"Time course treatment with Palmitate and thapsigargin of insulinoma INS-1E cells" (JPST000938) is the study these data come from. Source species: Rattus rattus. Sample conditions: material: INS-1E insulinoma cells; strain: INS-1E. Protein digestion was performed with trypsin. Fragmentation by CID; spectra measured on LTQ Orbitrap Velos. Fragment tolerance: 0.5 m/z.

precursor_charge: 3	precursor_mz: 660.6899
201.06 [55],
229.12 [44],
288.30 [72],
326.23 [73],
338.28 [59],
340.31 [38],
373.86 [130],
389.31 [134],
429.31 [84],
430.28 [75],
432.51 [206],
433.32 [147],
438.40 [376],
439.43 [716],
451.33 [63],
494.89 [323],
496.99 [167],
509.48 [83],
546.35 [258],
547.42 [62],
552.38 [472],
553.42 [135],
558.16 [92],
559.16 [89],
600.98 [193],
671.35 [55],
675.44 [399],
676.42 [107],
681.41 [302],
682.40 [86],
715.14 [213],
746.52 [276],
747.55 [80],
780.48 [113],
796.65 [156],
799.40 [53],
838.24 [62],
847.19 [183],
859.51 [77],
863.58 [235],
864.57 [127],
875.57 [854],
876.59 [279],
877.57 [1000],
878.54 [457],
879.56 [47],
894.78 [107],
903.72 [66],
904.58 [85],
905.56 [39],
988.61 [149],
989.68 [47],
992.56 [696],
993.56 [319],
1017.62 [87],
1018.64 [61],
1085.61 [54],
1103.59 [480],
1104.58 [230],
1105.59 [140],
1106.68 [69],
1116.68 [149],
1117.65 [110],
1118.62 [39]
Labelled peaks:
y2+: 288.30
y3+: 389.31
y4+: 552.38
y5+: 681.41
y6+: 780.48
y7+: 877.57
y7++: 439.43
y8+: 992.56
y8++: 496.99
b3+: 546.35
b4+: 675.44
b4++: 338.28
b5+: 746.52
b5++: 373.86
b6+: 875.57
b6++: 438.40
b7+: 988.61
b7++: 494.89
b8+: 1103.59
b9++: 600.98
b11++: 715.14
b12++: 796.65
b13++: 847.19
b14++: 903.72
y7-H2O+: 859.51
b8-H2O+: 1085.61
b3+ isotope: 547.42
b4+ isotope: 676.42
y5+ isotope: 682.40
b5+ isotope: 747.55
b6+ isotope: 876.59
y7+ isotope: 878.54
b7+ isotope: 989.68
y8+ isotope: 993.56
b8+ isotope: 1104.58
Matches:
1) [+304.2054]-GAIEAELDPVEYTLR (99%)
PTMs: an iTRAQ 8-plex tag on the N-terminus | Elemental formula: C81[13C]7H142N21[15N]O29 | Share of listed intensity explained: 78% | Bond coverage: 12 of 14 | Precursor neutral mass: 1979.048 Da